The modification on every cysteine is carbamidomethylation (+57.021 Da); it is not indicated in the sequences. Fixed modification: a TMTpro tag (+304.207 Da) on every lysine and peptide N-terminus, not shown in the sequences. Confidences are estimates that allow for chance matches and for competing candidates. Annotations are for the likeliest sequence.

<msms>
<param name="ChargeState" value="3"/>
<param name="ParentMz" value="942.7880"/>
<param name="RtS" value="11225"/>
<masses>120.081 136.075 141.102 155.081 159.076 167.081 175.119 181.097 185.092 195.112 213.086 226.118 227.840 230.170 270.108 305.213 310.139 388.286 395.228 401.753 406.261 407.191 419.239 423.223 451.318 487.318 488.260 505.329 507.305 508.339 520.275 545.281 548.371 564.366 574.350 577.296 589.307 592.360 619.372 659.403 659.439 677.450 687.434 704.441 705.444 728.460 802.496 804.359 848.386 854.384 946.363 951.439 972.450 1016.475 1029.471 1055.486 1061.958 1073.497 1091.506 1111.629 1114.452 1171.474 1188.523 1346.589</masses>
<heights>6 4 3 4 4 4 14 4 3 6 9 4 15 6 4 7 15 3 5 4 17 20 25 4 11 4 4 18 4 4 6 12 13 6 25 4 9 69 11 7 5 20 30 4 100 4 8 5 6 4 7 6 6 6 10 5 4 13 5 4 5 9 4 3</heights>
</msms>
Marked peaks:
120.081,Imm-F
155.081,int GP
159.076,int GT
175.119,y_1
185.092,int PD-CO
195.112,int PP
213.086,int PD
226.118,int GPA
270.108,int DGP
305.213,intact tag
310.139,int PPD
395.228,int SLPP
406.261,b_1
407.191,int PPPD
419.239,y_3
423.223,int PPDL
487.318,b_2-H2O
488.260,y_4-H3PO4
505.329,b_2
520.275,int PPPDL
564.366,a_3
574.350,b_3-H2O
577.296,int PPPDLG
589.307,y_5-H3PO4
592.360,b_3
677.450,a_4
687.434,b_4-H2O
705.444,b_4
802.496,b_5
848.386,y_8-H3PO4
946.363,y_8
1016.475,y_10-H3PO4
1073.497,y_11-H3PO4
1111.629,b_8
1114.452,y_10
1171.474,y_11
1188.523,y_12-H3PO4
1346.589,y_14-H3PO4
Hits:
- TVSLPPPDLGTGTDGPAGSDTS(+79.97)PFR	98%
Modified residues: phosphorylation on S22; Chemical formula: C113[13C]7H190N29[15N]2O45P; Bonds covered: 11 of 24; Protein: tRNA (adenine(58)-N(1))-methyltransferase catalytic subunit TRMT61A (TRMT61A, Q96FX7); Precursor neutral mass: 2825.342 Da; Stretches of unproven order: P6-D8, L9-D14, P16-A17, G18-S22, P23-F24

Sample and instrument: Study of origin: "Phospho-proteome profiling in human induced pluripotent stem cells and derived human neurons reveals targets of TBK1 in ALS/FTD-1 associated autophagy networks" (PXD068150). Origin (species): Homo sapiens. Recorded for this sample: method: TMTpro 18-plex, Orbitrap HCD MS2. Protein cleavage by trypsin. Fragmented by HCD.